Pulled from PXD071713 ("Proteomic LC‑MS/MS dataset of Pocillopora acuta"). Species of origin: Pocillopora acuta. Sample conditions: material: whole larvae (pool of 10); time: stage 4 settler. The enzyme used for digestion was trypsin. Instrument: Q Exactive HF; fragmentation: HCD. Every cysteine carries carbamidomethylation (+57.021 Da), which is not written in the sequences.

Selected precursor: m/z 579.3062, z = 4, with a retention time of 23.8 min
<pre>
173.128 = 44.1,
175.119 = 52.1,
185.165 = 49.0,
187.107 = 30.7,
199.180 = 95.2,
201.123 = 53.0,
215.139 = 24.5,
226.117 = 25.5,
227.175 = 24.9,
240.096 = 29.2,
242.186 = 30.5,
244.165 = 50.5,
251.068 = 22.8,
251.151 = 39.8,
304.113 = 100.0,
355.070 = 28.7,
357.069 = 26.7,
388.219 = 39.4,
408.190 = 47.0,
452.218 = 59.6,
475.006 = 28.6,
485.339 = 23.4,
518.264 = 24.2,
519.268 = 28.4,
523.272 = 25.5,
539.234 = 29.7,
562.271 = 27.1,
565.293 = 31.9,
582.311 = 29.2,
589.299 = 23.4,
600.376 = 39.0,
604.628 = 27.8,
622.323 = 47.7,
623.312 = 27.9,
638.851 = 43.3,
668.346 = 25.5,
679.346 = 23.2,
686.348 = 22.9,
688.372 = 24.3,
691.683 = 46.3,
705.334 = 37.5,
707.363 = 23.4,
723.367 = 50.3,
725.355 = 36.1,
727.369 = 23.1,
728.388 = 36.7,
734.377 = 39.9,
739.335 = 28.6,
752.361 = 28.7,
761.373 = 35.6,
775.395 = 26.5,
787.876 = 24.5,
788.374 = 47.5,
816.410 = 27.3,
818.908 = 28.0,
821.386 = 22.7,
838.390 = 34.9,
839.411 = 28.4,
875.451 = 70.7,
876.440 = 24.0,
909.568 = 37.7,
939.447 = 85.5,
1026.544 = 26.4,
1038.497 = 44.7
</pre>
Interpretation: IKADKENNILHVTDTGIGM(+15.99)TK
How sure: 99%
Other contenders: nothing close
Mods: oxidation on M19
Theoretical neutral mass: 2313.1998 Da
Precursor error: -1.8 ppm
Explained intensity: 29%
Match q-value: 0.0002
Measured neutral mass: 2313.196 Da
Order not shown by the fragments: A3-I9, L10-H11, G18-K21
What each peak is:
b2 242.19
y4-64 388.22
y4 452.22
y5 565.29
y6 622.32
b11^2 638.85
y19^3 691.68
y7 723.37
y20^3 734.38
y8-17 821.39
y8 838.39
b16^2 875.45
y9 939.45
b9 1026.54
y10 1038.50